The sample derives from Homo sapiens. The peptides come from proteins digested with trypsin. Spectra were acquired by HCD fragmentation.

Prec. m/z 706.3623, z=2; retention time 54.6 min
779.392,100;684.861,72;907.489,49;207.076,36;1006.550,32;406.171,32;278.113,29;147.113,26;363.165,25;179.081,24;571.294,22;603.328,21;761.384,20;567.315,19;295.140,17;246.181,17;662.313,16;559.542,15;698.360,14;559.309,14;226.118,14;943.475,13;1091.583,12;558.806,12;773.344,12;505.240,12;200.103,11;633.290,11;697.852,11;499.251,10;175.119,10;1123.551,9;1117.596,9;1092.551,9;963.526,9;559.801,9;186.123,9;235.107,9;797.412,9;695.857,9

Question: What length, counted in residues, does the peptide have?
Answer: The peptide has 12 residues.

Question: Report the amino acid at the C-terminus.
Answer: K, lysine.

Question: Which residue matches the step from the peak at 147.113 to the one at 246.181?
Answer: Gap: 99.068 | Match: valine (V) | Residue mass: 99.068

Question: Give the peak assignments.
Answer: y1 at 147.113, a1 at 179.081, AQ internal at 200.103, b1 at 207.076, y2 at 246.181, b2 at 278.113, b3 at 406.171, b4 at 505.240, y10-H2O++ at 558.806, y10-H2O++ M+1 at 559.309, y5 at 567.315, y11++ at 603.328, PDGTYV internal at 633.290, p-NH3++ at 697.852, p-NH3++ M+1 at 698.360, y7-H2O at 761.384, y7 at 779.392, y8 at 907.489, y9 at 1006.550, y10-NH3 at 1117.596

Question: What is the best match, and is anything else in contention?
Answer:
1) (carb)-YAQVKPDGTYVK (prob. 99%)

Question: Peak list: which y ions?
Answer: y1, y2, y5, y7, y8, y9 and y11.

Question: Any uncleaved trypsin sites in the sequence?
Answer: None were missed.